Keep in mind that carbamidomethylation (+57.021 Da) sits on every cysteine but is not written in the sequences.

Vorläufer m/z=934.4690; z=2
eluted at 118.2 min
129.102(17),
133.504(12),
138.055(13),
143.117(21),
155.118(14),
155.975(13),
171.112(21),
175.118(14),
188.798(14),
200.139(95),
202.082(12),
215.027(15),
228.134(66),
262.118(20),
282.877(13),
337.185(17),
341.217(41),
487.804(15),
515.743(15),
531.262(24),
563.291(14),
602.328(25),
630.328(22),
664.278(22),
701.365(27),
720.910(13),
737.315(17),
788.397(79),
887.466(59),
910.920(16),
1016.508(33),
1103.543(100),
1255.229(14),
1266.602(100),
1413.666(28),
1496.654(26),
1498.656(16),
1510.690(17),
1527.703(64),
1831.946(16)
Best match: NLLNFYSEVSAVNNQR
ID confidence: 99%
Mods: none
Calculated monoisotopic mass: 1866.9224 Da
Precursor mass error: +0.5 ppm
Matched intensity: 72%
Backbone bonds with an ion: 12 of 15
Protein: Envoplakin-like (LOC115575925, A0A671TZM8)
Species: Sparus aurata
Residues the ladder does not order: N1-L2, N13-Q15
Assignments:
int(AV-CO)	143.12
int(AV)	171.11
y1	175.12
a2	200.14
b2	228.13
int(NF)	262.12
b3	341.22
y4	531.26
b5	602.33
y5	630.33
y6	701.37
y7	788.40
y8	887.47
y9	1016.51
y10	1103.54
y11	1266.60
y12	1413.67
y13-NH3	1510.69
y13	1527.70

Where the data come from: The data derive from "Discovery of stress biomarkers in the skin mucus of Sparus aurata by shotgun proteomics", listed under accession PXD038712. The sample was obtained from Sparus aurata. Protein digestion was performed with trypsin. The instrument in this experiment was Q Exactive.